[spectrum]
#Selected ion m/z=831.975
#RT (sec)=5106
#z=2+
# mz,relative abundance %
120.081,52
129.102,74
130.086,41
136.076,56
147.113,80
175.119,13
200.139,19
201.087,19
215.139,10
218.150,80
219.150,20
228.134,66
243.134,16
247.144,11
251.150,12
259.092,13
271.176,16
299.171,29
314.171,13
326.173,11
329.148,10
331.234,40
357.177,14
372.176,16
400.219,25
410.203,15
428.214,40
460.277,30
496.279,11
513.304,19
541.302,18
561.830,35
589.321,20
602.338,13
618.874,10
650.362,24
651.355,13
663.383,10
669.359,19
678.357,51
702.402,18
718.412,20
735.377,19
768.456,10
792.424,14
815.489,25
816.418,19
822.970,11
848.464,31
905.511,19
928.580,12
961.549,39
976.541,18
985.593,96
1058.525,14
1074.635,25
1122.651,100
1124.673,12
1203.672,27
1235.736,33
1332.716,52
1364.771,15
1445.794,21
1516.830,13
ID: AGVAELHGLLLEELAK, 99%
Calculated monoisotopic mass: 1661.9352 Da | Share of listed intensity explained: 80% | Cleavages seen: 13 of 15 | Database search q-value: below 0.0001 | From protein: M18 family aminopeptidase (MXAN_2382, Q1D9S1) | Taxon: Myxococcus xanthus | Measured neutral mass: 1661.935 Da | Order taken from the database: A1-V3
Annotation:
129.102 y1-H2O
130.086 y1-NH3
147.113 y1
200.139 a3
201.087 int AE
215.139 int EL-CO
218.150 y2
228.134 b3
243.134 int EL
251.150 int LH
259.092 int EE
271.176 a4
299.171 b4
314.171 int AEL
331.234 y3
357.177 int GVAE
372.176 int LEE
400.219 a5
410.203 b5-H2O
428.214 b5
460.277 y4
513.304 a6
541.302 b6
561.830 y10^2+
589.321 y5
602.338 b12^2+
650.362 a7
678.357 b7
702.402 y6
718.412 y13^2+
735.377 b8
815.489 y7
822.970 precursor-H2O^2+
848.464 b9
928.580 y8
961.549 b10
985.593 y9
1074.635 b11
1122.651 y10
1203.672 b12
1235.736 y11
1332.716 b13
1364.771 y12
1445.794 b14
1516.830 b15

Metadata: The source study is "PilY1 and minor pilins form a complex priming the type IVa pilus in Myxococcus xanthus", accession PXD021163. Sample origin: Myxococcus xanthus DK 1622. Experimental condition: strain: DK1622 derivative. The proteins had been digested by trypsin. Instrument for these spectra: Q Exactive.